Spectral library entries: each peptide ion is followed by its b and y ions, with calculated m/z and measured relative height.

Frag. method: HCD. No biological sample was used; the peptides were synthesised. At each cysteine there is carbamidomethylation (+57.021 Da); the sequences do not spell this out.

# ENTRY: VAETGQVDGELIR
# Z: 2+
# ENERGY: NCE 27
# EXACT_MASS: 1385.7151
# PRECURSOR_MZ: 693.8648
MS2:
x=171.113 y=72 "b2"
x=175.119 y=19 "y1"
x=288.203 y=10 "y2"
x=300.155 y=35 "b3"
x=401.203 y=21 "b4"
x=401.287 y=16 "y3"
x=458.225 y=8 "b5"
x=465.256 y=4 "y8++"
x=493.767 y=2 "y9++"
x=530.330 y=4 "y4"
x=544.291 y=18 "y10++"
x=586.283 y=17 "b6"
x=587.351 y=47 "y5"
x=608.812 y=17 "y11++"
x=644.331 y=13 "y12++"
x=685.352 y=43 "b7"
x=702.378 y=100 "y6"
x=800.378 y=4 "b8"
x=801.446 y=78 "y7"
x=857.400 y=1 "b9"
x=929.505 y=30 "y8"
x=986.527 y=82 "y9"
x=1087.574 y=67 "y10"
x=1099.527 y=1 "b11"
x=1212.611 y=1 "b12"
x=1216.617 y=25 "y11"
x=1287.654 y=7 "y12"
$$$$

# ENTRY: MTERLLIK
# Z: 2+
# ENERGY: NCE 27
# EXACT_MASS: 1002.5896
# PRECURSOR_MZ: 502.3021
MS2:
x=147.113 y=64 "y1"
x=233.095 y=6 "b2"
x=260.197 y=25 "y2"
x=316.165 y=4 "b5++"
x=321.737 y=2 "y5++"
x=362.138 y=1 "b3"
x=372.707 y=12 "b6++"
x=373.281 y=4 "y3"
x=386.258 y=2 "y6++"
x=429.249 y=2 "b7++"
x=436.782 y=10 "y7++"
x=518.239 y=3 "b4"
x=631.323 y=9 "b5"
x=642.466 y=7 "y5"
x=744.407 y=78 "b6"
x=771.509 y=14 "y6"
x=857.491 y=100 "b7"
x=872.556 y=21 "y7"
$$$$

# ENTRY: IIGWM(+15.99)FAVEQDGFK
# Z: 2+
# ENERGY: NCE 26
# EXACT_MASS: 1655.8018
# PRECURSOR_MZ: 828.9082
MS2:
x=147.113 y=11 "y1"
x=227.175 y=62 "b2"
x=284.197 y=31 "b3"
x=294.181 y=4 "y2"
x=351.203 y=28 "y3"
x=447.222 y=1 "y8++"
x=466.230 y=18 "y4"
x=470.276 y=21 "b4"
x=594.274 y=58 "y10++"
x=594.288 y=58 "y5"
x=617.312 y=23 "b5"
x=687.313 y=34 "y11++"
x=715.824 y=34 "y12++"
x=723.331 y=76 "y6"
x=764.380 y=10 "b6"
x=772.366 y=57 "y13++"
x=822.399 y=63 "y7"
x=835.417 y=10 "b7"
x=893.436 y=68 "y8"
x=934.486 y=9 "b8"
x=1040.505 y=100 "y9"
x=1063.528 y=3 "b9"
x=1187.540 y=66 "y10"
x=1191.587 y=1 "b10"
x=1306.614 y=2 "b11"
x=1363.635 y=1 "b12"
x=1373.620 y=8 "y11"
x=1430.641 y=85 "y12"
x=1510.703 y=1 "b13"
x=1543.725 y=2 "y13"
$$$$

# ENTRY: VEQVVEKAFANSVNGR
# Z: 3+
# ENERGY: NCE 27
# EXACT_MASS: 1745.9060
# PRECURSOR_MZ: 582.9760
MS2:
x=175.119 y=6 "y1"
x=229.118 y=100 "b2"
x=232.140 y=51 "y2"
x=323.667 y=2 "y6++"
x=346.183 y=14 "y3"
x=357.177 y=87 "b3"
x=359.186 y=2 "y7++"
x=406.729 y=2 "b7++"
x=432.720 y=1 "y8++"
x=442.248 y=4 "b8++"
x=445.252 y=11 "y4"
x=456.245 y=29 "b4"
x=532.284 y=27 "y5"
x=532.286 y=27 "y10++"
x=551.301 y=1 "b10++"
x=555.314 y=9 "b5"
x=596.807 y=16 "y11++"
x=608.322 y=1 "b11++"
x=646.327 y=52 "y6"
x=646.341 y=52 "y12++"
x=651.838 y=4 "b12++"
x=684.356 y=6 "b6"
x=695.875 y=34 "y13++"
x=717.364 y=19 "y7"
x=758.394 y=1 "b14++"
x=759.905 y=29 "y14++"
x=812.451 y=1 "b7"
x=824.426 y=9 "y15++"
x=864.432 y=12 "y8"
x=883.488 y=13 "b8"
x=935.469 y=11 "y9"
x=1030.557 y=4 "b9"
x=1063.564 y=3 "y10"
x=1101.594 y=2 "b10"
x=1192.607 y=2 "y11"
$$$$

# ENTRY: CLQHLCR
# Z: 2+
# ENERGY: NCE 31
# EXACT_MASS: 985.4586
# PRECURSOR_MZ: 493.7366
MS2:
x=175.119 y=40 "y1"
x=274.122 y=34 "b2"
x=293.150 y=7 "y4++"
x=335.150 y=28 "y2"
x=357.179 y=6 "y5++"
x=402.181 y=19 "b3"
x=413.721 y=8 "y6++"
x=448.234 y=56 "y3"
x=539.240 y=7 "b4"
x=585.293 y=100 "y4"
x=713.351 y=69 "y5"
x=826.435 y=6 "y6"
$$$$